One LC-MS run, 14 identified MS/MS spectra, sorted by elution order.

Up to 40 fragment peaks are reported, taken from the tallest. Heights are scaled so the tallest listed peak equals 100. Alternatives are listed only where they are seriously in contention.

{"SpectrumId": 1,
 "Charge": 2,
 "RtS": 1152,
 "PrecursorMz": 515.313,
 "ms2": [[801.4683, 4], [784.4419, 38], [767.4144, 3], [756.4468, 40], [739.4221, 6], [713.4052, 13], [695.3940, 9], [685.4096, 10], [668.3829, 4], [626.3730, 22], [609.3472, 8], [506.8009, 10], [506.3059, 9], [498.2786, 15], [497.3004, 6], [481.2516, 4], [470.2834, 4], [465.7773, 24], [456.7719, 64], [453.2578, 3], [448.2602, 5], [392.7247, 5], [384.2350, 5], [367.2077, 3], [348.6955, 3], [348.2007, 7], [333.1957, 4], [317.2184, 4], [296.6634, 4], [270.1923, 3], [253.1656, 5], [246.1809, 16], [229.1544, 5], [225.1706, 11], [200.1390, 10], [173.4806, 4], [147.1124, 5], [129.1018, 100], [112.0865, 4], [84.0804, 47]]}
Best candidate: RLNNKSAKV
Estimated probability: 0.99
Alternative assignments: -
Modified residues: none
Share of listed intensity explained: 68%
Order taken from the database: R1-L2
Explained peaks:
246.1809: y2
317.2184: y3
270.1923: b2
384.2350: b3
498.2786: b4
626.3730: b5
713.4052: b6
784.4419: b7
392.7247: b7 2+
456.7719: b8 2+
229.1544: y2-NH3
253.1656: b2-NH3
367.2077: b3-NH3
481.2516: b4-NH3
609.3472: b5-NH3
695.3940: b6-H2O
348.2007: b6-H2O 2+
348.6955: b6-NH3 2+
767.4144: b7-NH3
448.2602: b8-NH3 2+
470.2834: a4
685.4096: a6
756.4468: a7
506.3059: prec-H2O 2+
506.8009: prec-NH3 2+
200.1390: internal AK
84.0804: Imm-K-NH3
112.0865: Imm-R-NH3

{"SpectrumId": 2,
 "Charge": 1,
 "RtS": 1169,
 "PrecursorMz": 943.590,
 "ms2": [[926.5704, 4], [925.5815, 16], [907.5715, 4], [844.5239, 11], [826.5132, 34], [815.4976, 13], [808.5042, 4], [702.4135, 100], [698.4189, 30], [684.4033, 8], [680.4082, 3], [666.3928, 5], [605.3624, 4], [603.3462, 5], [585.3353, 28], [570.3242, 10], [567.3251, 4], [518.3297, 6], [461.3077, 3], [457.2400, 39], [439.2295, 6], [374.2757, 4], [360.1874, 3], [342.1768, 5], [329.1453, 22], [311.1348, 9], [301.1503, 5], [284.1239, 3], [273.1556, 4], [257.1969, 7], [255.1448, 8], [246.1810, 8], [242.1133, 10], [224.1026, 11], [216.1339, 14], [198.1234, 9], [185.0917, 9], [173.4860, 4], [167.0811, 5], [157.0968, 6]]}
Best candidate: KLPSGSKKV
Estimated probability: 0.99
Alternative assignments: -
Modified residues: none
Share of listed intensity explained: 87%
Order taken from the database: none
Explained peaks:
246.1810: y2
374.2757: y3
461.3077: y4
518.3297: y5
605.3624: y6
702.4135: y7
815.4976: y8
570.3242: b6
698.4189: b7
826.5132: b8
684.4033: y7-H2O
680.4082: b7-H2O
808.5042: b8-H2O
925.5815: prec-H2O
926.5704: prec-NH3
157.0968: internal PS-CO
167.0811: internal PS-H2O
185.0917: internal PS
198.1234: internal SK-H2O
216.1339: internal SK
224.1026: internal PSG-H2O
242.1133: internal PSG
255.1448: internal GSK-H2O
257.1969: internal KK
273.1556: internal GSK
329.1453: internal PSGS
360.1874: internal SGSK
457.2400: internal PSGSK
585.3353: internal PSGSKK

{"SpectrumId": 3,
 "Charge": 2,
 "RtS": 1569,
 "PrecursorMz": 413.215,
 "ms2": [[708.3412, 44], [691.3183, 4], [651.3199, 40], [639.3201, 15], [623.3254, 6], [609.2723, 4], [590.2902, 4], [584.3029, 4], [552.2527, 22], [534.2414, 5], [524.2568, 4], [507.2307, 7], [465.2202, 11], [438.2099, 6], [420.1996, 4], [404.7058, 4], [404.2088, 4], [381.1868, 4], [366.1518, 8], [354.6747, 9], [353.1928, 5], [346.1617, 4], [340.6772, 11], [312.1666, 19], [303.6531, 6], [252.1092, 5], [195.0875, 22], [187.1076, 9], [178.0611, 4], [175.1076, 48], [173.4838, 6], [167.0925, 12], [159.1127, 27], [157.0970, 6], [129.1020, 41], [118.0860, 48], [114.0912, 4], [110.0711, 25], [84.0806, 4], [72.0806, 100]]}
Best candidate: SVGHGNVGV
Estimated probability: 0.99
Alternative assignments: -
Modified residues: none
Share of listed intensity explained: 79%
Order taken from the database: S1-V2, G3-H4
Explained peaks:
118.0860: y1
175.1076: y2
639.3201: y7
187.1076: b2
381.1868: b4
438.2099: b5
552.2527: b6
651.3199: b7
708.3412: b8
354.6747: b8 2+
157.0970: y2-H2O
420.1996: b5-H2O
534.2414: b6-H2O
691.3183: b8-NH3
346.1617: b8-NH3 2+
159.1127: a2
353.1928: a4
524.2568: a6
623.3254: a7
404.2088: prec-H2O 2+
167.0925: internal GH-CO
195.0875: internal GH
252.1092: internal GHG
366.1518: internal GHGN
72.0806: Imm-V
110.0711: Imm-H

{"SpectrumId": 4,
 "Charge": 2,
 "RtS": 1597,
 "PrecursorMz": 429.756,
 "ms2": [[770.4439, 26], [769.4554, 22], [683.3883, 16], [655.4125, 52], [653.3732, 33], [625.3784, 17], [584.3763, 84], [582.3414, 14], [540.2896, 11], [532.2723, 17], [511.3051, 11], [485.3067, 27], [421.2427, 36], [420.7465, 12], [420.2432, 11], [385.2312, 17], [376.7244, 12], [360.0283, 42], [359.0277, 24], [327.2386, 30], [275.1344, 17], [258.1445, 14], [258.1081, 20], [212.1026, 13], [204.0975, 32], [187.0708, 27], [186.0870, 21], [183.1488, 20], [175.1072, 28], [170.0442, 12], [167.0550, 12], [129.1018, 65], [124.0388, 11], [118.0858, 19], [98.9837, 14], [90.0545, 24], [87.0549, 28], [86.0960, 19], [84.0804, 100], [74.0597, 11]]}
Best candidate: KVVTGVANA
Estimated probability: 0.99
Alternative assignments: -
Modified residues: none
Share of listed intensity explained: 58%
Order taken from the database: K1-V3, T4-G5
Explained peaks:
90.0545: y1
204.0975: y2
275.1344: y3
532.2723: y6
327.2386: b3
485.3067: b5
584.3763: b6
655.4125: b7
769.4554: b8
385.2312: b8 2+
186.0870: y2-H2O
187.0708: y2-NH3
258.1081: y3-NH3
420.7465: prec-H2O 2+
421.2427: prec-NH3 2+
258.1445: internal VTG
74.0597: Imm-T
84.0804: Imm-K-NH3
87.0549: Imm-N

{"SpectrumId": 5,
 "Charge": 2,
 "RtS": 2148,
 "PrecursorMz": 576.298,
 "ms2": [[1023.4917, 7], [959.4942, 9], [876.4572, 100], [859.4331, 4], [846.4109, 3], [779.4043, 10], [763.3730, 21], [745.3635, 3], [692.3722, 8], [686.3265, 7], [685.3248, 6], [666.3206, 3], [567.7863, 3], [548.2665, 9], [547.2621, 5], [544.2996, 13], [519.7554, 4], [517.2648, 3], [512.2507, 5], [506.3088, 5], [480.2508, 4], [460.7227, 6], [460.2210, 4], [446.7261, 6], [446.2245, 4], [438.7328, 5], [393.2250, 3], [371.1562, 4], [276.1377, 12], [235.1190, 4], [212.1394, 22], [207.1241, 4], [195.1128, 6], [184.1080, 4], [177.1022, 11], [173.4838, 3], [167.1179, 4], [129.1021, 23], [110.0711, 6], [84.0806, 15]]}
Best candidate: KM[Oxidation]PSGEFARI
Estimated probability: 0.99
Alternative assignments: -
Modified residues: oxidation on M2
Share of listed intensity explained: 61%
Order taken from the database: G5-E6, F7-I10
Explained peaks:
506.3088: y4
692.3722: y6
779.4043: y7
876.4572: y8
438.7328: y8 2+
1023.4917: y9
512.2507: y9 2+
276.1377: b2
460.2210: b4
859.4331: y8-NH3
959.4942: y9-CH4SO
480.2508: y9-CH4SO 2+
212.1394: b2-CH4SO
544.2996: prec-CH4SO 2+
567.7863: prec-NH3 2+
371.1562: internal PSGE
84.0806: Imm-K-NH3

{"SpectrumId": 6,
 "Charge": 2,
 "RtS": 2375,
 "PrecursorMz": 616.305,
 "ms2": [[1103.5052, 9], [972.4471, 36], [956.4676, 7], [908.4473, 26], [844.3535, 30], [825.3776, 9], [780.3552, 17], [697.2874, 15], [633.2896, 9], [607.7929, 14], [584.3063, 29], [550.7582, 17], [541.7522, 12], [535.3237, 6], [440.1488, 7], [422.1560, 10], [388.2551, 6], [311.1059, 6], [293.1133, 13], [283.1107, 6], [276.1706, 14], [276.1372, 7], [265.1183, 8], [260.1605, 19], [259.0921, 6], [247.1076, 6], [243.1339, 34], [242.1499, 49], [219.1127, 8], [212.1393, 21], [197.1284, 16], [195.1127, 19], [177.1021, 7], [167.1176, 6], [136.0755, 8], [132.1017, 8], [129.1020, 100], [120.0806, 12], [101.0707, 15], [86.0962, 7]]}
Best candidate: KM[Oxidation]YEEFKQL
Estimated probability: 0.99
Alternative assignments: -
Modified residues: oxidation on M2
Share of listed intensity explained: 65%
Order taken from the database: Y3-E5
Explained peaks:
132.1017: y1
260.1605: y2
388.2551: y3
535.3237: y4
956.4676: y7
1103.5052: y8
276.1372: b2
697.2874: b5
844.3535: b6
972.4471: b7
550.7582: b8 2+
242.1499: y2-H2O
243.1339: y2-NH3
212.1393: b2-CH4SO
633.2896: b5-CH4SO
780.3552: b6-CH4SO
908.4473: b7-CH4SO
541.7522: b8-H2O 2+
584.3063: prec-CH4SO 2+
607.7929: prec-NH3 2+
422.1560: internal YEE
440.1488: internal M[Oxidation]YE
86.0962: Imm-L/I
101.0707: Imm-Q
120.0806: Imm-F
136.0755: Imm-Y

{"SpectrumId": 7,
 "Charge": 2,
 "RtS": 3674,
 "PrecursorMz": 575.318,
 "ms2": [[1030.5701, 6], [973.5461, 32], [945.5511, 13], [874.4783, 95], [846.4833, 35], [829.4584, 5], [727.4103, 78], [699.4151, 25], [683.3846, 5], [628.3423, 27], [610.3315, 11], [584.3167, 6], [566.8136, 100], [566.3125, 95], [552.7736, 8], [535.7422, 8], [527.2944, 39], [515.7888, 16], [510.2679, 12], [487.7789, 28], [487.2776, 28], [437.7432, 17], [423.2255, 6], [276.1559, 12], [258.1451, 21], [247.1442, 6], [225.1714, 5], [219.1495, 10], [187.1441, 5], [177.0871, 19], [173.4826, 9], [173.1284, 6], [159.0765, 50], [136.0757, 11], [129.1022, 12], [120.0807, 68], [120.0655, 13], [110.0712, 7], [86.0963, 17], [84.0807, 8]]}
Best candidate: RLAADTVFVGT
Estimated probability: 0.99
Alternative assignments: -
Modified residues: none
Share of listed intensity explained: 90%
Order taken from the database: R1-D5
Explained peaks:
120.0655: y1
177.0871: y2
276.1559: y3
423.2255: y4
527.2944: b5
628.3423: b6
727.4103: b7
874.4783: b8
437.7432: b8 2+
973.5461: b9
487.2776: b9 2+
1030.5701: b10
515.7888: b10 2+
159.0765: y2-H2O
258.1451: y3-H2O
510.2679: b5-NH3
610.3315: b6-H2O
699.4151: a7
846.4833: a8
945.5511: a9
566.3125: prec-H2O 2+
219.1495: internal VF-CO
247.1442: internal VF
86.0963: Imm-L/I
120.0807: Imm-F
487.7789: b9 2+ M+1
566.8136: prec-H2O 2+ M+1

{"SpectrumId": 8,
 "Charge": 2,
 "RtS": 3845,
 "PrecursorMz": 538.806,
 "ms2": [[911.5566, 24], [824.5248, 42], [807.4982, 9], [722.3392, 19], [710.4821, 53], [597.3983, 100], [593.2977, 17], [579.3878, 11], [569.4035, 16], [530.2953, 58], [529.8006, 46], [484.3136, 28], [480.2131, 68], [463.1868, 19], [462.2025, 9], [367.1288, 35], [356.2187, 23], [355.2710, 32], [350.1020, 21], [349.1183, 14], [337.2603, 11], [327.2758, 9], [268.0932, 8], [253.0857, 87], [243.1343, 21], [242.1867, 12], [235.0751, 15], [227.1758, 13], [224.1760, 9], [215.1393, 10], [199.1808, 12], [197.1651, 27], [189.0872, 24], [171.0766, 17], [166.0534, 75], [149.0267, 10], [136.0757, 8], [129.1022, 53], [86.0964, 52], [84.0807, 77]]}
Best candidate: KLIEILNSM[Oxidation]
Estimated probability: 0.99
Alternative assignments: -
Modified residues: oxidation on M9
Share of listed intensity explained: 90%
Order taken from the database: K1-L2
Explained peaks:
166.0534: y1
253.0857: y2
367.1288: y3
480.2131: y4
593.2977: y5
722.3392: y6
242.1867: b2
355.2710: b3
484.3136: b4
597.3983: b5
710.4821: b6
824.5248: b7
911.5566: b8
189.0872: y2-CH4SO
235.0751: y2-H2O
349.1183: y3-H2O
350.1020: y3-NH3
462.2025: y4-H2O
463.1868: y4-NH3
224.1760: b2-H2O
337.2603: b3-H2O
579.3878: b5-H2O
807.4982: b7-NH3
327.2758: a3
569.4035: a5
529.8006: prec-H2O 2+
530.2953: prec-NH3 2+
199.1808: internal LI-CO
215.1393: internal IE-CO
227.1758: internal LI
243.1343: internal IE
356.2187: internal LIE
84.0807: Imm-K-NH3
86.0964: Imm-L/I

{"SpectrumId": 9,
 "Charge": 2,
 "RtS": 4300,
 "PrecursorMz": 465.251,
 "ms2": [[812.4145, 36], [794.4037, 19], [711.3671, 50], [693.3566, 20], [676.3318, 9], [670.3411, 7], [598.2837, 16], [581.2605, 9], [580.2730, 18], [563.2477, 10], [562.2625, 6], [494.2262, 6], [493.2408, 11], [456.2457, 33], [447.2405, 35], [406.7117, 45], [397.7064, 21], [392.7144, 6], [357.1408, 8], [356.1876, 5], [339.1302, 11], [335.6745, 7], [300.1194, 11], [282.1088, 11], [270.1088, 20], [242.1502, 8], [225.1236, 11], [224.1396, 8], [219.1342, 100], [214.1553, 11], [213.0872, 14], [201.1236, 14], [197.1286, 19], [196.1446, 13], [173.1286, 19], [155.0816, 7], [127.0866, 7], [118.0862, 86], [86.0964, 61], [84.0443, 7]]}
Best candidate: QLGPDSLTV
Estimated probability: 0.99
Alternative assignments: -
Modified residues: none
Share of listed intensity explained: 75%
Order taken from the database: Q1-L2, G3-S6
Explained peaks:
118.0862: y1
219.1342: y2
242.1502: b2
598.2837: b6
711.3671: b7
812.4145: b8
201.1236: y2-H2O
670.3411: y7-H2O
224.1396: b2-H2O
225.1236: b2-NH3
493.2408: b5-H2O
494.2262: b5-NH3
580.2730: b6-H2O
581.2605: b6-NH3
693.3566: b7-H2O
794.4037: b8-H2O
214.1553: a2
456.2457: prec-H2O 2+
127.0866: internal GP-CO
155.0816: internal GP
213.0872: internal PD
270.1088: internal GPD
282.1088: internal PDS-H2O
300.1194: internal PDS
357.1408: internal GPDS
84.0443: Imm-Q-NH3
86.0964: Imm-L/I

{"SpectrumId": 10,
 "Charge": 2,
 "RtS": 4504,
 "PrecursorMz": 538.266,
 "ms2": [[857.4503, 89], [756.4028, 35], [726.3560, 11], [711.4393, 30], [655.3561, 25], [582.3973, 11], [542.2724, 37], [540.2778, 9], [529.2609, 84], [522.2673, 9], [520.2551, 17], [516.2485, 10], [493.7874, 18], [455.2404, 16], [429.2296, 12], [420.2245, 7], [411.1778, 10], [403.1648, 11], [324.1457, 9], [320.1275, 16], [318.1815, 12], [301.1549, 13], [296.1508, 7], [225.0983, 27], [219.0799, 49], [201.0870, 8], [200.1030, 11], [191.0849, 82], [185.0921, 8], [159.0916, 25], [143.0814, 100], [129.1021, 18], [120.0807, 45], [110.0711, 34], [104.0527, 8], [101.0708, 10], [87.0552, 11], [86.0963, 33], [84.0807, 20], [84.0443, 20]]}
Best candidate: SMTTISHWL
Estimated probability: 0.99
Alternative assignments: -
Modified residues: none
Share of listed intensity explained: 63%
Order taken from the database: S1-M2, W8-L9
Explained peaks:
318.1815: y2
455.2404: y3
542.2724: y4
655.3561: y5
756.4028: y6
857.4503: y7
429.2296: y7 2+
219.0799: b2
320.1275: b3
420.2245: y7-H2O 2+
403.1648: b4-H2O
516.2485: b5-H2O
191.0849: a2
529.2609: prec-H2O 2+
225.0983: internal SH
296.1508: internal HW-CO
324.1457: internal HW
411.1778: internal SHW
86.0963: Imm-L/I
104.0527: Imm-M
110.0711: Imm-H
159.0916: Imm-W

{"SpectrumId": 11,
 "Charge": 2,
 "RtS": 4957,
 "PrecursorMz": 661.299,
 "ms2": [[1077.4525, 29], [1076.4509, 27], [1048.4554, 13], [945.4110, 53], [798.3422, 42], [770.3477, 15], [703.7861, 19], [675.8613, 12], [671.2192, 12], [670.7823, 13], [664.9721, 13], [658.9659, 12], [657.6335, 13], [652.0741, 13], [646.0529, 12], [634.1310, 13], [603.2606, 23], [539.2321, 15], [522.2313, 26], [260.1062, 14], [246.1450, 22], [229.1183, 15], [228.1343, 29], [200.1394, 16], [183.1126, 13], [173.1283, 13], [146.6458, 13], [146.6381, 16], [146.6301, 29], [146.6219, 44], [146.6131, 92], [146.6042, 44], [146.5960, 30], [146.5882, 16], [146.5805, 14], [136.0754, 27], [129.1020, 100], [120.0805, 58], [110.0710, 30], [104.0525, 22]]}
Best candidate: RSYDFEFMQV
Estimated probability: 0.90
Alternative assignments: -
Modified residues: none
Share of listed intensity explained: 37%
Order taken from the database: R1-D4, F5-E6, Q9-V10
Explained peaks:
246.1450: y2
522.2313: b4
798.3422: b6
945.4110: b7
1076.4509: b8
228.1343: y2-H2O
229.1183: y2-NH3
770.3477: a6
1048.4554: a8
104.0525: Imm-M
120.0805: Imm-F
136.0754: Imm-Y
1077.4525: b8 M+1

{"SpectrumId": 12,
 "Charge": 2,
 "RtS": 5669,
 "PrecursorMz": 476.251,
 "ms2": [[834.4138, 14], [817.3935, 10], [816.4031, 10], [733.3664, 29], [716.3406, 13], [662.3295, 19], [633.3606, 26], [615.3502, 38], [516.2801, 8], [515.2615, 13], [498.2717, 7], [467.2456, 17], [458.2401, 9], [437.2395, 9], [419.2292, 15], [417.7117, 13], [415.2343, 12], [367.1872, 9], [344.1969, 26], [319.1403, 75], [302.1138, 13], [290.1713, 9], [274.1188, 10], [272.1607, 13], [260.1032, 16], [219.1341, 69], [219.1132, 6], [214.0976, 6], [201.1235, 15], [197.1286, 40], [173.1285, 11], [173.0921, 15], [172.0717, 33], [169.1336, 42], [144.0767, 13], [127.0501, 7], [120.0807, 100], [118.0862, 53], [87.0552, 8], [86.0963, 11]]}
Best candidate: NGFPVFATV
Estimated probability: 0.99
Alternative assignments: -
Modified residues: none
Share of listed intensity explained: 88%
Order taken from the database: N1-G2, P4-V5
Explained peaks:
118.0862: y1
219.1341: y2
290.1713: y3
437.2395: y4
633.3606: y6
172.0717: b2
319.1403: b3
515.2615: b5
662.3295: b6
733.3664: b7
834.4138: b8
201.1235: y2-H2O
272.1607: y3-H2O
419.2292: y4-H2O
615.3502: y6-H2O
302.1138: b3-NH3
716.3406: b7-NH3
816.4031: b8-H2O
817.3935: b8-NH3
87.0552: a1
144.0767: a2
467.2456: prec-H2O 2+
169.1336: internal PV-CO
173.0921: internal AT
197.1286: internal PV
219.1132: internal FA
344.1969: internal FPV
415.2343: internal PVFA
516.2801: internal PVFAT
120.0807: Imm-F

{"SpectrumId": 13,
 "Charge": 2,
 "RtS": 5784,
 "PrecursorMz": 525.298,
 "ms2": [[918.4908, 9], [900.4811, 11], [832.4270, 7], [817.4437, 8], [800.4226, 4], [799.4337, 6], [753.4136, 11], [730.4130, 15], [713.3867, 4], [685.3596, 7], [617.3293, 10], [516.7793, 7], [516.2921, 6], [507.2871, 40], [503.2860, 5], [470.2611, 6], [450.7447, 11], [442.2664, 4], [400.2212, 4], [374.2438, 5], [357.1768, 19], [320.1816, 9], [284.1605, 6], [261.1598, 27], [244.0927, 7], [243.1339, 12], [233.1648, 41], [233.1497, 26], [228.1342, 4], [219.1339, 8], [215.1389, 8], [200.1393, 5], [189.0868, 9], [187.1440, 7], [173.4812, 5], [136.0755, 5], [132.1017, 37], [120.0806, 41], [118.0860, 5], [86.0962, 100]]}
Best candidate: FIIENISTI
Estimated probability: 0.99
Alternative assignments: -
Modified residues: none
Share of listed intensity explained: 79%
Order taken from the database: F1-I2
Explained peaks:
132.1017: y1
233.1497: y2
320.1816: y3
261.1598: b2
374.2438: b3
503.2860: b4
617.3293: b5
730.4130: b6
817.4437: b7
918.4908: b8
215.1389: y2-H2O
713.3867: b6-NH3
799.4337: b7-H2O
800.4226: b7-NH3
900.4811: b8-H2O
233.1648: a2
516.2921: prec-H2O 2+
516.7793: prec-NH3 2+
189.0868: internal ST
200.1393: internal NI-CO
228.1342: internal NI
243.1339: internal IE
244.0927: internal EN
357.1768: internal IEN
470.2611: internal IIEN
86.0962: Imm-L/I
120.0806: Imm-F

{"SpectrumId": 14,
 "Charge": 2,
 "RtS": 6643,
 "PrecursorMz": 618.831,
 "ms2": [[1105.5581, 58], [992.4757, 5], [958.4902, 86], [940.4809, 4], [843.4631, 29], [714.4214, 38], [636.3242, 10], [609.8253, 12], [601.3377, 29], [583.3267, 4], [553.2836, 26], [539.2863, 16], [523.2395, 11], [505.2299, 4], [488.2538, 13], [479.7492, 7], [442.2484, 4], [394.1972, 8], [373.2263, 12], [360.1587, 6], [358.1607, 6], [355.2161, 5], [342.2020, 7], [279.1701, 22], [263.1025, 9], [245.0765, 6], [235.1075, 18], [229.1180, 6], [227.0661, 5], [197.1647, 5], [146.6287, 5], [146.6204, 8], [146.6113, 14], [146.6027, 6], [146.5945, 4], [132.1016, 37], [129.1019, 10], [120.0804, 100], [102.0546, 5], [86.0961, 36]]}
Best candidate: KMLDLLEDFL
Estimated probability: 0.99
Alternative assignments: -
Modified residues: none
Share of listed intensity explained: 89%
Order taken from the database: K1-L3
Explained peaks:
132.1016: y1
279.1701: y2
394.1972: y3
523.2395: y4
636.3242: y5
373.2263: b3
488.2538: b4
601.3377: b5
714.4214: b6
843.4631: b7
958.4902: b8
479.7492: b8 2+
1105.5581: b9
553.2836: b9 2+
505.2299: y4-H2O
355.2161: b3-H2O
583.3267: b5-H2O
940.4809: b8-H2O
609.8253: prec-H2O 2+
227.0661: internal ED-H2O
229.1180: internal LD
235.1075: internal DF-CO
245.0765: internal ED
263.1025: internal DF
342.2020: internal LDL
358.1607: internal LED
360.1587: internal MLD
86.0961: Imm-L/I
102.0546: Imm-E
120.0804: Imm-F

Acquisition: The biological material was derived from Homo sapiens. Measurement was carried out with no protease digestion. Instrument and fragmentation method: Orbitrap Fusion, HCD.